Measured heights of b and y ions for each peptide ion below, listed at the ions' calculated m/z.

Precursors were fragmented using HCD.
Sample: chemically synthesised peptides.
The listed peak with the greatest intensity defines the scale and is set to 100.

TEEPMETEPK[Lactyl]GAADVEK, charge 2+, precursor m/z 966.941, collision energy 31
147.113:17 = y1, 231.098:63 = b2, 276.155:19 = y2, 360.140:21 = b3, 375.224:7 = y3
445.235:1 = y8^2, 457.193:7 = b4, 490.251:9 = y4, 493.761:8 = y9^2, 561.288:11 = y5
588.233:20 = b5, 632.325:4 = y6, 689.346:37 = y7, 717.276:4 = b6, 722.319:1 = b13^2
787.374:19 = y14^2, 818.324:4 = b7, 851.896:3 = y15^2, 889.463:2 = y8, 947.366:4 = b8
986.515:100 = y9, 1115.558:9 = y10, 1216.606:23 = y11, 1345.648:13 = y12, 1476.689:7 = y13
1573.741:12 = y14, 1702.784:1 = y15

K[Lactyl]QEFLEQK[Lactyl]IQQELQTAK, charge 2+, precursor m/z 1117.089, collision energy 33
147.113:19 = y1, 218.150:80 = y2, 319.198:36 = y3, 329.182:92 = b2, 447.256:20 = y4
458.225:100 = b3, 560.340:30 = y5, 605.293:22 = b4, 689.383:26 = y6, 718.377:7 = b5
817.441:27 = y7, 847.420:14 = b6, 945.500:37 = y8, 975.478:7 = b7, 1058.584:31 = y9
1258.700:32 = y10, 1288.678:6 = b9, 1386.759:15 = y11, 1515.801:25 = y12, 1628.885:16 = y13
1775.954:9 = y14

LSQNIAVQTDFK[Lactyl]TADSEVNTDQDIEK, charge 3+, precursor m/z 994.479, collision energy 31
147.113:100 = y1, 276.155:22 = y2, 329.182:45 = b3, 389.239:38 = y3, 443.225:48 = b4
627.346:6 = b6, 632.325:10 = y5, 726.414:6 = b7, 732.328:9 = y13^2, 747.352:16 = y6
848.400:22 = y7, 854.473:41 = b8, 962.443:39 = y8, 1061.511:5 = y9, 1070.548:10 = b10
1118.042:23 = b20^2, 1277.586:48 = y11, 1392.613:28 = y12, 1564.697:9 = y14

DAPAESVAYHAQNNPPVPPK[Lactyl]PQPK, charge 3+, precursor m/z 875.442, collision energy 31
147.113:17 = y1, 187.071:13 = b2, 235.142:7 = y4^2, 244.166:42 = y2, 284.124:19 = b3
355.161:7 = b4, 372.224:2 = y3, 383.727:4 = y6^2, 432.253:40 = y7^2, 469.277:24 = y4
530.313:2 = y9^2, 571.236:1 = b6, 578.840:84 = y10^2, 635.861:6 = y11^2, 670.304:12 = b7
734.826:1 = b14^2, 766.446:12 = y6, 792.431:2 = y14^2, 831.879:5 = b16^2, 860.960:7 = y15^2
863.499:100 = y7, 904.405:5 = b9, 942.492:1 = y16^2, 978.010:11 = y17^2, 1027.545:8 = y18^2
1059.620:32 = y9, 1112.501:1 = b11, 1156.672:27 = y10, 1171.100:3 = y21^2, 1240.559:4 = b12
1270.715:1 = y11, 1354.602:2 = b13, 1468.645:10 = b14

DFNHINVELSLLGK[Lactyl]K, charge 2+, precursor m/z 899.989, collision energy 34
147.113:30 = y1, 263.103:7 = b2, 347.229:45 = y2, 377.146:5 = b3, 404.250:91 = y3
514.204:100 = b4, 517.334:45 = y4, 585.283:3 = b10^2, 627.289:45 = b5, 630.419:18 = y5
711.919:12 = y12^2, 717.451:32 = y6, 741.331:35 = b6, 830.535:21 = y7, 840.400:31 = b7
959.577:28 = y8, 969.442:28 = b8, 1058.646:16 = y9, 1082.526:17 = b9, 1169.559:17 = b10
1172.688:60 = y10, 1282.643:7 = b11, 1285.773:28 = y11, 1395.727:6 = b12, 1422.832:8 = y12